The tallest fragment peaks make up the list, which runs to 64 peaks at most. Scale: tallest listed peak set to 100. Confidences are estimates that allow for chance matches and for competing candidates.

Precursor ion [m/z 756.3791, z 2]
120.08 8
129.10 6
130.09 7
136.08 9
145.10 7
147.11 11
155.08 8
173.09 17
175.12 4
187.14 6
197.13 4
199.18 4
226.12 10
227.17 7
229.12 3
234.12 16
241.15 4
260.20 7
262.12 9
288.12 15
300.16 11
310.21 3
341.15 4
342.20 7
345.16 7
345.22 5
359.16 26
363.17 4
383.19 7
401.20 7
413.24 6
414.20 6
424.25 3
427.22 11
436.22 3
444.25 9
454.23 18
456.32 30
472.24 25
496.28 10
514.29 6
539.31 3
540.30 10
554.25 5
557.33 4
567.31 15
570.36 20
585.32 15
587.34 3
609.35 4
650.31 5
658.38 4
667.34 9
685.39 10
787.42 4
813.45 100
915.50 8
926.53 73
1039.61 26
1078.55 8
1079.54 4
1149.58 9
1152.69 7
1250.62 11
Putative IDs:
1. NFTAYQEALEGLR: 90%
Mods: none | Chemical formula: C67H102N18O22 | Precursor error: +1.3 ppm | Matched intensity: 15% | Backbone bonds with an ion: 9 of 12 | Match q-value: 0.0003 | Protein match: diaminopimelate decarboxylase (LOC100834023, A0A0Q3F4Y2) | Species: Brachypodium distachyon | Residues whose order the peaks leave open: N1-F2, L9-E10, G11-L12
Ion assignments: 175.12 is y1; 345.22 is y3; 587.34 is y5; 658.38 is y6; 787.42 is y7; 915.50 is y8; 1078.55 is y9; 1149.58 is y10; 1250.62 is y11; 262.12 is b2; 363.17 is b3; 345.16 is b3-H2O; 234.12 is a2; 120.08 is imm(F); 136.08 is imm(Y)

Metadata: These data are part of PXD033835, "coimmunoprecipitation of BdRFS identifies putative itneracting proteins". Organism(s): Brachypodium distachyon. Sample details: material: leaf; health: healthy; extract: co-immunoprecipitation eluate, in-gel trypsin digest. Protease: trypsin. Data were collected on Q Exactive HF. Note that fragments of known charge are reported as if singly charged.